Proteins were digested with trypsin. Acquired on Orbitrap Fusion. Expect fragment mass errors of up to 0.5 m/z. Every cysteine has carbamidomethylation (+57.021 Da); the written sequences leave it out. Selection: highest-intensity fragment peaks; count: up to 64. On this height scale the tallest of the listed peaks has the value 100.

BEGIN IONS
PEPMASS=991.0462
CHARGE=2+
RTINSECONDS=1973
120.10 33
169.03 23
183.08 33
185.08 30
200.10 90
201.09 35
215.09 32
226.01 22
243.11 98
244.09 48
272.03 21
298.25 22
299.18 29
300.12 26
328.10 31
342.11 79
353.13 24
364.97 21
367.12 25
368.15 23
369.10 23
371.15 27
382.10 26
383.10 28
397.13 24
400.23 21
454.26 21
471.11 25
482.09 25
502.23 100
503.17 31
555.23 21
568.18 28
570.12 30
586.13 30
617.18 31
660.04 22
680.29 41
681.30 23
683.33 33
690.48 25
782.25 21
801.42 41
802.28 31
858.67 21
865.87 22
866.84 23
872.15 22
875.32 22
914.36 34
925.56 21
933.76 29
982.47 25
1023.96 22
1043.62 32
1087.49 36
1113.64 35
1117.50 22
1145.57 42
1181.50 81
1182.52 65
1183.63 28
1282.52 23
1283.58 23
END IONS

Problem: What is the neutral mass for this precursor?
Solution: The calculation (m/z − 1.00728) × 2 returns 1980.078 Da.

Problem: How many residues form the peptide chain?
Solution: A total of 19 residues.

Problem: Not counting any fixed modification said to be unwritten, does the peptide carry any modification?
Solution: None.

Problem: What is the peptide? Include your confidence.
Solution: AQVSLSLTPAVLALDPEEK
Confidence: 99%

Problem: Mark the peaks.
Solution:
mz,ion
183.08,b_2-NH3
200.10,b_2
299.18,b_3
471.11,a_5
482.09,b_5-NH3
502.23,y_4
503.17,y_4 M+1
568.18,b_6-H2O
586.13,b_6
617.18,y_5
782.25,b_8-H2O
801.42,y_7
914.36,y_8
1181.50,y_11
1182.52,y_11 M+1
1282.52,y_12
1283.58,y_12 M+1

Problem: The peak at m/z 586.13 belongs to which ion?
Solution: m/z 586.13 is assigned as b_6, that is, the first 6 residues (AQVSLS), charge 1+.

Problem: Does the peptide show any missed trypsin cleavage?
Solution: No missed sites.